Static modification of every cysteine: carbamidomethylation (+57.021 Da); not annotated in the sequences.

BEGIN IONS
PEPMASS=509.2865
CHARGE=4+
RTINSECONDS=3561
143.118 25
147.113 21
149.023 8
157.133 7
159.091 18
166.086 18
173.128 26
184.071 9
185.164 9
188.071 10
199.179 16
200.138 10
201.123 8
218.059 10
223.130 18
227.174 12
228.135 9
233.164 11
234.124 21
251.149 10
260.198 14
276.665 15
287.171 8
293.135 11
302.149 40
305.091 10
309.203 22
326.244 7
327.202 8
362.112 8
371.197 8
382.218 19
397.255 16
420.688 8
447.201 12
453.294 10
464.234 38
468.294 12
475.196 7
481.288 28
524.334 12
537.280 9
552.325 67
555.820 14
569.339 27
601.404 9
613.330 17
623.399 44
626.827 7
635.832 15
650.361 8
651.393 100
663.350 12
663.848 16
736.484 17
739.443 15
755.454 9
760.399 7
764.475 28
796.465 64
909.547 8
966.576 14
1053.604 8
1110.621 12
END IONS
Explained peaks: y1 = 147.11; internal QV-CO = 200.14; internal CG = 218.06; internal QV = 228.14; internal HL = 251.15; y2 = 260.20; b5++ = 276.67; internal CGS = 305.09; internal CGSG = 362.11; b3 = 382.22; y3 = 397.26; a4 = 453.29; y4 = 468.29; b4 = 481.29; b5 = 552.33; y12++ = 555.82; y5 = 569.34; a6 = 623.40; y13-H2O++ = 626.83; y13++ = 635.83; b6 = 651.39; a7 = 736.48; y7 = 739.44; b7 = 764.48; y8 = 796.47; y9 = 909.55; y10 = 966.58; y11 = 1053.60; y12 = 1110.62
Proposed peptides:
#1 RPQVAVICGSGLGGLTAHLK (prob. 0.99)
Mods: only the fixed ones
Molecular formula: C88H152N28O25S
Explained intensity: 57%
Cleavages seen: 16 of 19
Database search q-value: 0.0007
Neutral mass: 2033.117 Da
Termini: one end was not made by the enzyme
Residues the ladder does not order: R1-Q3, G14-L15

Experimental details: Sample details: genotype: wild type; material: lung. Proteins were cut into peptides with trypsin. Fragmentation was carried out by HCD.